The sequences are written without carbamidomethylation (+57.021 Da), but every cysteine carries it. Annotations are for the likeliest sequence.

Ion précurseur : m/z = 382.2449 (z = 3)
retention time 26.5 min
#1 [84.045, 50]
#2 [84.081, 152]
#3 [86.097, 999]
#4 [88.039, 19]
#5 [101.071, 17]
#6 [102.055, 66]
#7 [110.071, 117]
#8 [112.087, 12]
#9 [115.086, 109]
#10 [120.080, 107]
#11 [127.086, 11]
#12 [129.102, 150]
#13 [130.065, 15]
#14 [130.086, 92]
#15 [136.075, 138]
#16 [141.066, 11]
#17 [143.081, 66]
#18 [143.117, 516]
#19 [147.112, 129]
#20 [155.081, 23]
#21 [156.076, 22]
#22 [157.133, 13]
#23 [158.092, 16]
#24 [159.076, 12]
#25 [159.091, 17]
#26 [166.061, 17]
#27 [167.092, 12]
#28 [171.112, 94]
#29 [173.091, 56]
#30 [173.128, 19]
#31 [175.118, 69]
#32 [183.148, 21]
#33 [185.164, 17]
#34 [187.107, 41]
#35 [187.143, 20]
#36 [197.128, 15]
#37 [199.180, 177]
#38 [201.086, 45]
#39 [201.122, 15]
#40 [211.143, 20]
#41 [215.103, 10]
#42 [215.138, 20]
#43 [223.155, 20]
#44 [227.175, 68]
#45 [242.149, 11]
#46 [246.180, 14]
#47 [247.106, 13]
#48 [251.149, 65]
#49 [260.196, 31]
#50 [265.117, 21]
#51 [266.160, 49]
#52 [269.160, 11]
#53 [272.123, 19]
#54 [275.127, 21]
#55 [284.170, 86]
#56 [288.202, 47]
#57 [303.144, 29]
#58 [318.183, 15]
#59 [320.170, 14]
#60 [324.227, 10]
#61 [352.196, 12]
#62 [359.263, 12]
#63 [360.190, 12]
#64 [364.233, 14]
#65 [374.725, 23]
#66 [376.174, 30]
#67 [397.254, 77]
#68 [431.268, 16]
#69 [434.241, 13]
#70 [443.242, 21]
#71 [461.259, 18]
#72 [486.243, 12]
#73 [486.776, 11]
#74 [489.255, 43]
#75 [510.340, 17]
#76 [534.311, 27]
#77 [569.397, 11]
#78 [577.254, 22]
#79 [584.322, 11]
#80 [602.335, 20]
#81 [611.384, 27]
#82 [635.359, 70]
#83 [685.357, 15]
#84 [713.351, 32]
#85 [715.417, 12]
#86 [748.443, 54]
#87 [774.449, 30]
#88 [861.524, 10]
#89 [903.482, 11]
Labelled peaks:
| m/z | ion |
|---|---|
| 86.097 | immonium L/I |
| 143.117 | a2 |
| 199.180 | internal LL-CO |
| 84.081 | immonium K-NH3 |
| 129.102 | y1-H2O |
| 147.112 | y1 |
| 110.071 | immonium H |
| 171.112 | b2 |
| 130.086 | y1-NH3 |
| 397.254 | y3 |
| 635.359 | y5 |
| 227.175 | internal LL |
| 251.149 | internal HI |
| 748.443 | y6 |
| 489.255 | internal ITHH |
| 260.196 | y2 |
| 376.174 | internal THH |
| 534.311 | y4 |
| 374.725 | y6(2+) |
| 215.138 | internal IT |
| 223.155 | internal HI-CO |
| 187.143 | internal IT-CO |
| 431.268 | y7(2+) |
| 318.183 | y5(2+) |
| 197.128 | internal IT-H2O |
| 352.196 | internal ITH |
| 861.524 | y7 |
Rank 1: GLLLITHHIK, firm
Mass error: +0.0 ppm
Explained intensity: 64%
Protein match: Uncharacterized protein (PTTT1_LOCUS4792, A0A8J9RZY5)
Residues whose order the peaks leave open: G1-L2

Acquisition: The biological material was derived from Phaeodactylum tricornutum. Experimental condition: material: cells. The enzyme used for digestion was trypsin. Instrument used: Q Exactive Plus.